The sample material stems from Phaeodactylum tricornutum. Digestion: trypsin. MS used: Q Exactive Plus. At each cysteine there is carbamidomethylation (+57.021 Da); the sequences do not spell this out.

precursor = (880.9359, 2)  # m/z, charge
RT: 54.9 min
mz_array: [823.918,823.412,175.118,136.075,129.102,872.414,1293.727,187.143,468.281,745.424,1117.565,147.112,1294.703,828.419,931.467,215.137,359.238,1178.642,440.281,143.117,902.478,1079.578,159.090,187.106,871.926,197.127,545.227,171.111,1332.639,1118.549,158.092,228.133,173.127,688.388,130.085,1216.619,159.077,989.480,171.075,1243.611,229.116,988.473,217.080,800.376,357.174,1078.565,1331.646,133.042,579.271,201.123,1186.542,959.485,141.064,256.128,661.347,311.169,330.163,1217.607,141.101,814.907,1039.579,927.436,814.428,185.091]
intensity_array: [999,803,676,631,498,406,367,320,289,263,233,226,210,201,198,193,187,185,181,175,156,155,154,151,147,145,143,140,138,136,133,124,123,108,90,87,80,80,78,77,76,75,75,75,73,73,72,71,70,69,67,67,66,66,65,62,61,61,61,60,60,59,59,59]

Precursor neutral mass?
From (m/z − 1.00728) × 2 we get 1759.857 Da.

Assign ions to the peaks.
- y1, 175.118
- y3, 359.238
- y7, 745.424
- y9, 931.467
- y10, 1117.565
- y11, 1216.619
- y12, 1331.646
- y15 2+, 823.412
- b2, 217.080
- b5, 545.227
- b11, 1186.542
- y1-NH3, 158.092
- y15-NH3 2+, 814.907
- precursor-H2O 2+, 871.926
- precursor-NH3 2+, 872.414
- int. GELG, 357.174
- imm(W), 159.090
- y15 2+ isotope, 823.918

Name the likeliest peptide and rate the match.
  DTGRDVWGELGSEALR (prob. 99%)

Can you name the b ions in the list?
b2, b5 and b11.

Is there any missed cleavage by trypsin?
1 missed, following R4.

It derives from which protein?
Coatomer subunit alpha (PHATRDRAFT_21929, B7G4Z7), residues 708 to 723.

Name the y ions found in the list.
y1, y3, y7, y9, y10, y11, y12 and y15.